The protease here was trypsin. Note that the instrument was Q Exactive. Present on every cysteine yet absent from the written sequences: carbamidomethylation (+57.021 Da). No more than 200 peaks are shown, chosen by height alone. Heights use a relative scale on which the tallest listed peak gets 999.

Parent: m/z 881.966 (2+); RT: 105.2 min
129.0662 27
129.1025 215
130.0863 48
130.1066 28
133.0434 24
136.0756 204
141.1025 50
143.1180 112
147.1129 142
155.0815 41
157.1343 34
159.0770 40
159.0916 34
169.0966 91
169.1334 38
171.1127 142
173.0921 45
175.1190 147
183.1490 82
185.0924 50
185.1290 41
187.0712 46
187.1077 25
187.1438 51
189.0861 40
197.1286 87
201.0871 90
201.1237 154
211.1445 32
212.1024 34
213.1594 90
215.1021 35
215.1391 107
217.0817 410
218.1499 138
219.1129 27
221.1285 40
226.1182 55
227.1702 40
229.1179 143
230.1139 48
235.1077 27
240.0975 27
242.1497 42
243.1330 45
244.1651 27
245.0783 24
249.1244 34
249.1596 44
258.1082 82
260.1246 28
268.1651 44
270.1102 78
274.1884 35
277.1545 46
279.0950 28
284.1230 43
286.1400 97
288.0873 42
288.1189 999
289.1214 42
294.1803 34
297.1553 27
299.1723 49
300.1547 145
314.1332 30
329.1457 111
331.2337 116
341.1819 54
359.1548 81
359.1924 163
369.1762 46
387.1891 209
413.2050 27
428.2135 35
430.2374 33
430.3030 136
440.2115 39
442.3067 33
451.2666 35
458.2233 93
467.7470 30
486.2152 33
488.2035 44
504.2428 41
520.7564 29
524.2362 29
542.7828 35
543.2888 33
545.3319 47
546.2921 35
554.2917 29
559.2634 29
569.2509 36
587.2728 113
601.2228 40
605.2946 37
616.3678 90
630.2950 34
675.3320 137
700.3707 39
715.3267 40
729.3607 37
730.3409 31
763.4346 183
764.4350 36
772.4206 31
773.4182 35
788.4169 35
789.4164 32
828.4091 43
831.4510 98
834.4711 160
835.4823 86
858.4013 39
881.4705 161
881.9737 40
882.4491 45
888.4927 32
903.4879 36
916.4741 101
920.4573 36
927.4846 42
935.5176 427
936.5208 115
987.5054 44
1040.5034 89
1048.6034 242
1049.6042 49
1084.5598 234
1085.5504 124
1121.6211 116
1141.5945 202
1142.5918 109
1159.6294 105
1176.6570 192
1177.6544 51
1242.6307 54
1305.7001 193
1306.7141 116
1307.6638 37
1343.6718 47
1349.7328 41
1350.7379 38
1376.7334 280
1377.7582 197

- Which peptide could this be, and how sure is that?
  TDAVAEQLTAFADVIAK (prob. 99%)

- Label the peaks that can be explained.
  129.1025 y1-H2O
130.0863 y1-NH3
130.1066 y1-H2O 13C
143.1180 int. AV-CO
147.1129 y1
155.0815 int. TA-H2O
157.1343 int. IA-CO
159.0770 int. DA-CO
171.1127 int. AV
173.0921 int. TA
185.1290 int. IA
187.0712 int. DA
187.1077 int. DV-CO
187.1438 int. LT-CO
189.0861 a2
197.1286 int. LT-H2O
201.0871 int. AE
201.1237 y2-NH3
213.1594 int. VI
215.1021 int. DV
215.1391 int. LT
217.0817 b2
218.1499 y2
219.1129 int. AF
230.1139 int. EQ-CO
240.0975 int. EQ-H2O
242.1497 int. QL
258.1082 int. EQ
260.1246 a3
270.1102 b3-H2O
286.1400 int. DAV
288.1189 b3
289.1214 b3 13C
300.1547 int. VAE
329.1457 int. AEQ
331.2337 y3
359.1924 a4
369.1762 b4-H2O
387.1891 b4
428.2135 int. VAEQ
430.3030 y4
440.2115 b5-H2O
458.2233 b5
545.3319 y5
569.2509 b6-H2O
587.2728 b6
616.3678 y6
715.3267 b7
763.4346 y7
764.4350 y7 13C
828.4091 b8
831.4510 y16 2+
834.4711 y8
935.5176 y9
936.5208 y9 13C
1048.6034 y10
1049.6042 y10 13C
1159.6294 y11-NH3
1176.6570 y11
1177.6544 y11 13C
1305.7001 y12
1306.7141 y12 13C
1376.7334 y13

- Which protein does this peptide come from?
  ATP synthase subunit delta (atpH, Q1CWT4), residues 24 to 40.

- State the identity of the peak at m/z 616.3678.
  The peak at m/z 616.3678 belongs to y6, i.e. the last 6 residues (ADVIAK), charge 1+.